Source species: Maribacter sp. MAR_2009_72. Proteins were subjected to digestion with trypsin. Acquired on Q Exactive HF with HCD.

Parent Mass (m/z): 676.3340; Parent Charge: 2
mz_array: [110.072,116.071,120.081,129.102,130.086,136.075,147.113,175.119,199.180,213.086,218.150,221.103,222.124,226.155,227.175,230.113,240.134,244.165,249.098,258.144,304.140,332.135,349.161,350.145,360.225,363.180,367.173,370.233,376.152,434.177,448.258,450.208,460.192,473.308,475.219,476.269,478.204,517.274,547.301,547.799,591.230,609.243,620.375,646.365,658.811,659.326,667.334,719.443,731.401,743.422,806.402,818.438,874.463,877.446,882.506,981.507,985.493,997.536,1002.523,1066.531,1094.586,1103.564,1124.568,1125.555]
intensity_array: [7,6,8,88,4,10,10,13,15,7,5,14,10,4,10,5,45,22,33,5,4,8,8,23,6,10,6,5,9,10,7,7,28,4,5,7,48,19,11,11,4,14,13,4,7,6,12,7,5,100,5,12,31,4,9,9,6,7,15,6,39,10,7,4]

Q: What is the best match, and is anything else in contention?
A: [Gln->pyro-Glu]-QHTQMPVALGMR
Estimated confidence: 99%

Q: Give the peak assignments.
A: 110.072 (immonium H), 175.119 (y1), 221.103 (a2), 230.113 (int(TQ)), 249.098 (b2), 332.135 (b3-H2O), 349.161 (int(HTQ-H2O)), 350.145 (b3), 363.180 (y3), 367.173 (int(HTQ)), 450.208 (a4), 460.192 (b4-H2O), 476.269 (y4), 478.204 (b4), 547.301 (y5), 591.230 (b5-H2O), 609.243 (b5), 646.365 (y6), 667.334 (prec-H2O++), 743.422 (y7), 874.463 (y8), 985.493 (y9-NH3), 1002.523 (y9), 1103.564 (y10)

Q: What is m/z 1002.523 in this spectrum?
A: m/z: 1002.523 | Ion: y9 | Description: the last 9 residues (QMPVALGMR), charge 1+